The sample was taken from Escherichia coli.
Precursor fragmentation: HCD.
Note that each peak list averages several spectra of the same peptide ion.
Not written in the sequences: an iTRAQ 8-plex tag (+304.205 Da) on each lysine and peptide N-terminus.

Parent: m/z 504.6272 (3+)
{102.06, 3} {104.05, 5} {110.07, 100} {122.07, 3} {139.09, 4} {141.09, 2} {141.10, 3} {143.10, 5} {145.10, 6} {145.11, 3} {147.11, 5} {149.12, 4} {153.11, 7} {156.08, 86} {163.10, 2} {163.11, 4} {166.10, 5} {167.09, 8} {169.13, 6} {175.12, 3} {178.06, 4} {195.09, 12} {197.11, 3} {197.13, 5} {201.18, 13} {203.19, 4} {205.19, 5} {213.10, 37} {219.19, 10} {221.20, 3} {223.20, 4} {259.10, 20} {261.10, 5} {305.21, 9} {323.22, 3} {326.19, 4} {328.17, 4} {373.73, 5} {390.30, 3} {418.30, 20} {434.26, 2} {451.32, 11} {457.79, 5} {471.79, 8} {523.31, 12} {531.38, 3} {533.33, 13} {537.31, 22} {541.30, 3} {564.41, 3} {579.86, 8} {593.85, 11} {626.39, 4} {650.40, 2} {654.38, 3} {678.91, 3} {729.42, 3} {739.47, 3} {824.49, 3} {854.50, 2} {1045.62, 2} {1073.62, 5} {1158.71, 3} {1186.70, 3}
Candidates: {"LDGRPVMIIGH": 0.99}
Modifications: only the fixed ones; Calculated mass: 1510.8597 Da; Protein match: Acetyl-coenzyme A carboxylase carboxyl transferase subunit alpha (accA, P0ABD5); Position in protein: 108-118; Order not fixed by the main ion series: G3-R4, P5-V6
Interpreted peaks: 156.08 [y1+] | 213.10 [y2+] | 326.19 [y3+] | 418.30 [b1+] | 533.33 [b2+] | 373.73 [b4++] | 471.79 [b6++] | 1073.62 [b7+] | 537.31 [b7++] | 1186.70 [b8+] | 593.85 [b8++] | 650.40 [b9++] | 678.91 [b10++] | 195.09 [y2-H2O+] | 729.42 [b4-NH3+] | 390.30 [a1+] | 1045.62 [a7+] | 1158.71 [a8+] | 169.13 [internal-PV-CO] | 197.13 [internal-PV] | 328.17 [internal-PVM] | 104.05 [imm(M)] | 110.07 [imm(H)] | 305.21 [cleaved tag]